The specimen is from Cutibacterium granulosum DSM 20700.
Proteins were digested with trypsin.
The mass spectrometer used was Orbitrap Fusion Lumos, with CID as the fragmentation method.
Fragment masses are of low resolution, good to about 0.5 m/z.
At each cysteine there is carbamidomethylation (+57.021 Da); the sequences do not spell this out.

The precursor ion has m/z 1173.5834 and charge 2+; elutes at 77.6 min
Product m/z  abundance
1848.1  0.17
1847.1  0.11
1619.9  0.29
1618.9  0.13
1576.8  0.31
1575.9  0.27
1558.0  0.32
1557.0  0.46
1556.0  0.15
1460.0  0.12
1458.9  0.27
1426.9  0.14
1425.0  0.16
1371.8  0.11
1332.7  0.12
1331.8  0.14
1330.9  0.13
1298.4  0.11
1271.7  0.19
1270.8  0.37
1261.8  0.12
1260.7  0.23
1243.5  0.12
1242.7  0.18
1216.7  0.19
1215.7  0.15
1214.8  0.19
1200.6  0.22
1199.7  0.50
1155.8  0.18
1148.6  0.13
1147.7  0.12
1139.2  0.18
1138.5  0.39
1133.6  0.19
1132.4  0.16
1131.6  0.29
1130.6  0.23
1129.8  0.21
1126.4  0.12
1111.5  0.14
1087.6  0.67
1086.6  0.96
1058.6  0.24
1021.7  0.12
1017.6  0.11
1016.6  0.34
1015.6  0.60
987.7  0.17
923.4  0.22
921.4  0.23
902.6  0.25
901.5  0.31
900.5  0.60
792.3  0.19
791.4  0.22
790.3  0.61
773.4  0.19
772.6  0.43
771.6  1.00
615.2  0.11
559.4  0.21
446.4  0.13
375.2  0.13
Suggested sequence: SWLLDLCSTALADEPDLASIR (confidence 99%)
Molecular formula: C102H164N26O35S
Calculated mass: 2345.1573 Da
Precursor error: -2.2 ppm
Share of listed intensity explained: 56%
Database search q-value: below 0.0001
Observed mass: 2345.152 Da
Fragment matches: y3 = 375.2 | y4 = 446.4 | y5 = 559.4 | y7 = 771.6 | y7 M+1 = 772.6 | y8 = 900.5 | y8 M+1 = 901.5 | y9 = 1015.6 | y9 M+1 = 1016.6 | b9-H2O = 1058.6 | y10 = 1086.6 | y10 M+1 = 1087.6 | b10 = 1147.7 | y11 = 1199.7 | y11 M+1 = 1200.6 | b11-H2O = 1242.7 | b11-H2O M+1 = 1243.5 | b11 = 1260.7 | b11 M+1 = 1261.8 | y12 = 1270.8 | y12 M+1 = 1271.7 | b12 = 1331.8 | b12 M+1 = 1332.7 | y13 = 1371.8 | y14 = 1458.9 | y14 M+1 = 1460.0 | b14 = 1575.9 | b14 M+1 = 1576.8 | y15 = 1618.9 | y17 = 1847.1